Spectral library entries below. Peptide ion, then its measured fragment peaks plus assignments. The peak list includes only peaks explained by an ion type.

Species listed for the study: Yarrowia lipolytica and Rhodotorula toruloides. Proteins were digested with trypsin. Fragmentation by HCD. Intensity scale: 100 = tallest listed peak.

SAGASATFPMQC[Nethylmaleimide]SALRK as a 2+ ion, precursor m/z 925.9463
131.08	2	a2
159.07	2	b2
216.10	9	b3
259.14	3	a4
269.12	3	b4-H2O
287.13	6	b4
303.21	2	y2
356.15	7	b5-H2O
374.17	2	b5
427.19	5	b6-H2O
445.20	3	b6
528.24	8	b7-H2O
546.25	3	b7
579.79	5	y9^2
675.31	8	b8-H2O
693.33	3	b8
739.37	5	y12^2
773.87	2	y13-H2O^2
782.88	11	y13^2
802.42	6	y6
818.40	2	y14^2
837.90	2	y15-H2O^2
846.91	12	y15^2
882.42	2	y16^2
916.94	18	parent-H2O^2
930.47	3	y7
1061.52	4	y8
1141.55	4	y9-NH3
1158.57	100	y9
1287.63	2	y10-H2O
1305.64	31	y10
1406.69	29	y11
1477.73	13	y12
1564.76	11	y13
Probability correct: 0.99

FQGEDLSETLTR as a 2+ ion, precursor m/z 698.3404
120.08	50	F immonium
259.11	10	b2-NH3
276.13	19	b2
624.81	9	y11^2
706.37	30	y6
819.45	23	y7
934.48	18	y8
1063.52	9	y9
1120.54	100	y10
1231.57	13	y11-NH3
Probability correct: 0.99

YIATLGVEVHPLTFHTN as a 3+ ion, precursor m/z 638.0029
110.07	11	H immonium
120.08	9	F immonium
136.08	47	Y immonium
173.09	4	internal AT
234.11	8	y2
249.16	100	a2
277.15	31	b2
343.20	4	internal ATLG
348.19	7	b3
371.17	5	y3
431.23	4	b4-H2O
449.24	4	b4
533.28	4	y9^2
597.80	3	y10^2
647.33	4	y11^2
666.84	8	y12-H2O^2
675.84	39	y12^2
723.38	4	y13-H2O^2
723.87	3	y13-NH3^2
732.39	20	y13^2
773.91	5	y14-H2O^2
782.91	22	y14^2
809.42	26	y15-H2O^2
811.41	8	y7-H2O
818.43	80	y15^2
829.42	36	y7
874.97	6	y16^2
948.47	5	y8-H2O
966.48	17	y8
1065.55	9	y9
1176.59	4	y10-H2O
1194.59	10	y10
1350.68	5	y12
Probability correct: 0.99